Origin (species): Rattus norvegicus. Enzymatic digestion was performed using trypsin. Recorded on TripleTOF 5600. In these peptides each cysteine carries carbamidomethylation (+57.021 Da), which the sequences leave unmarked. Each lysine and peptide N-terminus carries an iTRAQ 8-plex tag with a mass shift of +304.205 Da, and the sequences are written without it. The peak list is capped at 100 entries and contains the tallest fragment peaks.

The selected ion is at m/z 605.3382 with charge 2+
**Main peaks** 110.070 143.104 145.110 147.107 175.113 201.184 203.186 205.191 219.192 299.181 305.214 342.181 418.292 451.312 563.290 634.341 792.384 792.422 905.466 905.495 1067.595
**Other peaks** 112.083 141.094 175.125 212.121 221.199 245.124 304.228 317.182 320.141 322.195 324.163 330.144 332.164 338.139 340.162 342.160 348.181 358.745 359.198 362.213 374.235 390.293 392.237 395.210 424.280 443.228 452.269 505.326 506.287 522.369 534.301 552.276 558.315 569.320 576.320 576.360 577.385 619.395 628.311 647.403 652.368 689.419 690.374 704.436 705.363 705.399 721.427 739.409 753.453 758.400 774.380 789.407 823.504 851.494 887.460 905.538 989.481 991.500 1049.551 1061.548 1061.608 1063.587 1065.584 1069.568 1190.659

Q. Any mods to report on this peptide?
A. None.

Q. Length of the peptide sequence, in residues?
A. The peptide has 9 residues.

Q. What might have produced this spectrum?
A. ISAAGFPSR
Confidence: confident, 99%
Competing matches: none close

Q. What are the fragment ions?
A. 245.124 = y2-NH3, 342.181 = y3-NH3, 359.198 = y3, 390.293 = a1, 418.292 = b1, 505.326 = b2, 563.290 = y5, 576.360 = b3, 634.341 = y6, 647.403 = b4, 704.436 = b5, 705.363 = y7, 774.380 = y8-H2O, 792.384 = y8, 851.494 = b6

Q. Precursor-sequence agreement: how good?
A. The error is -16.7 ppm relative to the theoretical m/z of 605.3483.

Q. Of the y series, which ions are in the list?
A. y3, y5, y6, y7 and y8.